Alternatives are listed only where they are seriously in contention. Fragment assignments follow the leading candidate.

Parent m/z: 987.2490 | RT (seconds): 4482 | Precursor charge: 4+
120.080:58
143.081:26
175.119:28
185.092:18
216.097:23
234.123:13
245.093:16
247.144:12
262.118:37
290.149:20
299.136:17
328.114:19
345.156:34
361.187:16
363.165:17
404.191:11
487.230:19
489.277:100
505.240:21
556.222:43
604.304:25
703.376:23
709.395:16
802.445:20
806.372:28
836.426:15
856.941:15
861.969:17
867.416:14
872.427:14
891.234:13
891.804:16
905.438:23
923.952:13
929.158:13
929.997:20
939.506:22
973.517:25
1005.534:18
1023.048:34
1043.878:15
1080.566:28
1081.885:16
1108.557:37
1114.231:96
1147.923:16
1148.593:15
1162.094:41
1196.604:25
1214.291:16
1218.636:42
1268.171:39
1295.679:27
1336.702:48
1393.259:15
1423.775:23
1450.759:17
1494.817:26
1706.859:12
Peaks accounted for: y1 = 175.12, y4 = 489.28, y5 = 604.30, y6 = 703.38, y7 = 802.45, y8 = 939.51, y10 = 1196.60, y11 = 1295.68, y12 = 1423.78, y13 = 1494.82, y16++ = 930.00, y17++ = 973.52, y18++ = 1023.05, y19++ = 1080.57, y20++ = 1162.09, y21++ = 1218.64, y22++ = 1268.17, y23++ = 1336.70, y24++ = 1393.26, y24+++ = 929.16, y25++ = 1450.76, y29+++ = 1114.23, y30+++ = 1147.92, b1 = 143.08, b2 = 290.15, b3 = 404.19, b4 = 505.24, b28+++ = 1081.89, b4-H2O = 487.23, int(NT) = 216.10, int(FN-CO) = 234.12, int(FN) = 262.12, int(PDD) = 328.11, int(FNT-H2O) = 345.16, int(FNT) = 363.17, int(PDDLD) = 556.22, F immonium = 120.08
Shortlist: {"[Carbamyl]-VFNTTPDDLDLHVIYDVSHNIAKVEQHVVDGKER": "99%"}
Mods: carbamylation on the N-terminus
Formula: C173H269N49O57
Monoisotopic mass: 3944.9657 Da
Explained intensity: 75%
Cleavages seen: 25 of 33
From protein: RNA-splicing ligase RtcB homolog (RTCB, Q9Y3I0)
Residues: 335-368
Organism: Homo sapiens

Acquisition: The biological material was derived from Homo sapiens. Sample conditions: clinical group: histologically normal; time: fetal; material: ovary; extract: basic reversed-phase peptide fractionation; method: basic reversed-phase fractionation, LTQ Orbitrap Elite; fraction: 14. The peptides result from digestion with trypsin. How were the ions fragmented? By HCD.